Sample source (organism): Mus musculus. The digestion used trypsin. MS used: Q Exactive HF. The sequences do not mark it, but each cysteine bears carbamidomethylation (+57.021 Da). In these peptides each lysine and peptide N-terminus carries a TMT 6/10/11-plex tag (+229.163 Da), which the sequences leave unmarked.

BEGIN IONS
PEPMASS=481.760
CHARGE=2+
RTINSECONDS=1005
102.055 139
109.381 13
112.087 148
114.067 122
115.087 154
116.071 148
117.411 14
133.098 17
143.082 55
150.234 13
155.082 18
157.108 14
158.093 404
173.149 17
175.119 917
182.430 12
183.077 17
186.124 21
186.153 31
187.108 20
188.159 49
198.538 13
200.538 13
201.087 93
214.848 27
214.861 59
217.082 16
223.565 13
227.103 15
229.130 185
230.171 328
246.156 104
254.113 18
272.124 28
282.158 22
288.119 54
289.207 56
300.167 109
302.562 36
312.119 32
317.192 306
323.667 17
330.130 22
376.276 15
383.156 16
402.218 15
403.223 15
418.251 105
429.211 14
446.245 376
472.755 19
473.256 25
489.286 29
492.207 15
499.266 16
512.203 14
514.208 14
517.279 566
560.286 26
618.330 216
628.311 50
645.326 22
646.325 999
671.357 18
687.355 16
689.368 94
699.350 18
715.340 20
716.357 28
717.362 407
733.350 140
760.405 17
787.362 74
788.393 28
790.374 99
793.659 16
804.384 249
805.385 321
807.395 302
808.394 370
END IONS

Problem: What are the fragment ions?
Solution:
m/z 102.06: E immonium
m/z 112.09: R-NH3 immonium
m/z 115.09: internal AA-CO
m/z 143.08: internal AA
m/z 157.11: y1-H2O
m/z 158.09: y1-NH3
m/z 175.12: y1
m/z 183.08: internal EA-H2O
m/z 201.09: internal EA
m/z 229.13: y2-NH3
m/z 230.17: intact tag
m/z 246.16: y2
m/z 254.11: internal AEA-H2O
m/z 272.12: internal AEA
m/z 289.21: a1
m/z 300.17: y3-NH3
m/z 312.12: internal EAE-H2O
m/z 317.19: y3
m/z 330.13: internal EAE
m/z 418.25: a2
m/z 429.21: y4-NH3
m/z 446.25: b2
m/z 472.76: precursor-H2O++
m/z 489.29: a3
m/z 517.28: b3
m/z 618.33: a4
m/z 628.31: b4-H2O
m/z 646.33: b4
m/z 689.37: a5
m/z 699.35: b5-H2O
m/z 717.36: b5
m/z 760.41: a6
m/z 788.39: b6

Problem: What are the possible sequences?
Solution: SEAEAAR
Conf.: very high, 99%